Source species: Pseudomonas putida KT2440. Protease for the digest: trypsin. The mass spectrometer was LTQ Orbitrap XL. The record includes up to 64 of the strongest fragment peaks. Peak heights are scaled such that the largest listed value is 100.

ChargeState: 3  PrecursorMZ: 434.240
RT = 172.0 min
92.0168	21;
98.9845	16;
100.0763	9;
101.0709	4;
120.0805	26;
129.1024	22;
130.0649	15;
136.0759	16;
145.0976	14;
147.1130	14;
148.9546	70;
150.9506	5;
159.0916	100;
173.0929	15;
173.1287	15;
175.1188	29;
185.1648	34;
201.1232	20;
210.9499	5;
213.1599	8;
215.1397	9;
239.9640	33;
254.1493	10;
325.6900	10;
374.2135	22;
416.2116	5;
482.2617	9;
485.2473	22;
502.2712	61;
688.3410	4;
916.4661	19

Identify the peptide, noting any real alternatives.
#1 ATVIDLWQQAR - very strong

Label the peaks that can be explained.
- Imm-Q, 101.0709
- a2, 145.0976
- Imm-W, 159.0916
- b2, 173.0929
- internal-TV-CO, 173.1287
- y1, 175.1188
- internal-VI-CO, 185.1648
- internal-TV, 201.1232
- internal-VI, 213.1599
- b3-H2O, 254.1493
- y3, 374.2135
- b5-H2O, 482.2617
- y4-NH3, 485.2473
- y4, 502.2712
- y5, 688.3410
- y7, 916.4661